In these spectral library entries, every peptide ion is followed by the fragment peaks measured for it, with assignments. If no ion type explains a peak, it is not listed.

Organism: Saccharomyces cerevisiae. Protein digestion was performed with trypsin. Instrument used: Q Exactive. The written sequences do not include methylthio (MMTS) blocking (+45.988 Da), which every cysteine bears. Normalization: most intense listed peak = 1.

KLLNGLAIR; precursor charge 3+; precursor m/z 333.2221
```
84.081[0.272] = imm. K-NH3
86.097[1.000] = imm. L/I
87.056[0.053] = imm. N
101.107[0.033] = a1
157.133[0.144] = int(LA-CO)
158.092[0.048] = y1-NH3
175.119[0.250] = y1
185.128[0.062] = int(LA)
242.186[0.026] = b2
271.176[0.028] = y2-NH3
285.154[0.025] = int(LNG)
288.202[0.171] = y2
342.213[0.030] = y3-NH3
355.267[0.061] = b3
359.239[0.629] = y3
452.286[0.031] = b4-NH3
472.322[0.046] = y4
508.323[0.031] = b5-H2O
509.307[0.097] = b5-NH3
526.332[0.112] = b5
529.347[0.015] = y5
```
ID confidence: 99%

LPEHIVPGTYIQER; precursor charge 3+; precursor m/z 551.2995
```
136.075[0.860] = imm. Y
175.119[0.193] = y1
254.149[1.000] = int(VPG)
364.159[0.080] = int(PEH)
425.202[0.325] = y7-NH3(2+)
432.218[0.193] = y3
477.243[0.148] = b4
545.306[0.248] = y4
576.313[0.063] = int(PEHIV)
590.320[0.466] = b5
689.396[0.165] = b6
708.364[0.081] = y5
866.434[0.170] = y7
944.510[0.055] = b9
945.477[0.063] = y8-H2O
963.484[0.149] = y8
```
ID confidence: 99%

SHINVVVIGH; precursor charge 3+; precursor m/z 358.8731
```
86.096[1.000] = imm. L/I
110.071[0.339] = imm. H
156.076[0.401] = y1
195.087[0.116] = y2-H2O
213.097[0.551] = y2
225.097[0.220] = b2
326.181[0.125] = y3
338.181[0.132] = b3
425.249[0.173] = y4
452.222[0.265] = b4
523.294[0.068] = a5
551.289[0.226] = b5
```
ID confidence: 99%